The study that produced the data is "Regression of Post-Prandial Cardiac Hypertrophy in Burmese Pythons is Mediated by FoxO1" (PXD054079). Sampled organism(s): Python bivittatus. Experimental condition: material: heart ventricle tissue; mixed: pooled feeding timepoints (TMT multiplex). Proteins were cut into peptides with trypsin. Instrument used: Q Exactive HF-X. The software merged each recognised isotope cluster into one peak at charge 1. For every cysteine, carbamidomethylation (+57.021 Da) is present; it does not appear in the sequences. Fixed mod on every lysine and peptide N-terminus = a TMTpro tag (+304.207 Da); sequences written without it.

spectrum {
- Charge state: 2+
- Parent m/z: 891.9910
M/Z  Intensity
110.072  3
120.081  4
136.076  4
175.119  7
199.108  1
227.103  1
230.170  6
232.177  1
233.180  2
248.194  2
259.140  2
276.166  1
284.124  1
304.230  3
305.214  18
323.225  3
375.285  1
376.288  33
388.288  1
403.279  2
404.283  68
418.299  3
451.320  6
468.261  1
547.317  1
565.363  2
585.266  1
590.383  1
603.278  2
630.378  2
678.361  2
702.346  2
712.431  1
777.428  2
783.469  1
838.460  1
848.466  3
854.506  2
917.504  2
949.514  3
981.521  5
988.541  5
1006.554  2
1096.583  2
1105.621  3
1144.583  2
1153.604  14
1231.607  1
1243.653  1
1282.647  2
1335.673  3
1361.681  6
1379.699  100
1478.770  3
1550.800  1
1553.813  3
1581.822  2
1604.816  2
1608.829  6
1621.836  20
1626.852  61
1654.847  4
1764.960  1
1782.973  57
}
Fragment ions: y(1) (175.119) | y(2) (276.166) | y(5) (547.317) | y(6) (678.361) | y(7) (777.428) | y(8) (848.466) | y(9) (949.514) | y(10) (1096.583) | y(11) (1153.604) | y(12) (1282.647) | y(13) (1379.699) | b(1) (404.283) | b(3) (630.378) | b(7) (1006.554) | b(8) (1105.621) | y(2)-NH3 (259.140) | y(13)-H2O (1361.681) | b(6)-H2O (917.504) | b(7)-H2O (988.541) | a(1) (376.288) | precursor (1782.973) | int. PE-CO (199.108) | int. PE (227.103) | int. PEG (284.124) | int. PEGFTA (603.278) | Imm-F (120.081) | whole tag (305.214)
Proposed peptide: VPEGFTAVMSAITR [99%]
Mods: only the fixed ones | Elemental formula: C73[13C]7H132N18[15N]2O23S | Calculated monoisotopic mass: 1781.9670 Da | Explained intensity: 67% | Organism: Python bivittatus | Observed mass: 1781.967 Da